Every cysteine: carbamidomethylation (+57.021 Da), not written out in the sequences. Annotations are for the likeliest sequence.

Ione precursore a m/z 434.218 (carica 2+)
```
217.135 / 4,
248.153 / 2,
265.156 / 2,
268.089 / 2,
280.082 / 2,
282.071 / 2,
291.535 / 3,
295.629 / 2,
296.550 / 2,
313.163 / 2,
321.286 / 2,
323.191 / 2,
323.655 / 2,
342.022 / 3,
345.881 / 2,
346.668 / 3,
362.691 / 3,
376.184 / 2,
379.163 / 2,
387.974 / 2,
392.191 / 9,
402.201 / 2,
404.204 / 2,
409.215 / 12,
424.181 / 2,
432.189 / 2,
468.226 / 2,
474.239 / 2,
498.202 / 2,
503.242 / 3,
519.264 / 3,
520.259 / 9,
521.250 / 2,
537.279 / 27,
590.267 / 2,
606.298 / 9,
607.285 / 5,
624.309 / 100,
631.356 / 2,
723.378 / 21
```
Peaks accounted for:
  409.215 y3 +SFR
  537.279 y4 +Q
  624.309 y5 +S
  723.378 y6 +V
  392.191 y3-NH3
  519.264 y4-H2O
  520.259 y4-NH3
  606.298 y5-H2O
  607.285 y5-NH3
  402.201 int(SVSQ)
What it could be: {"GSVSQSFR": "99%"}
Monoisotopic mass: 866.4246 Da
Matched intensity: 75%
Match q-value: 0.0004
Protein match: TonB-dependent outer membrane receptor (CCNA_01034, A0A0H3C8G9)
Location: 767-774

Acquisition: The sample was prepared from Caulobacter vibrioides NA1000. Sample details: strain: NA1000; material: whole cells. Digestion protease: trypsin. Spectra from timsTOF Pro.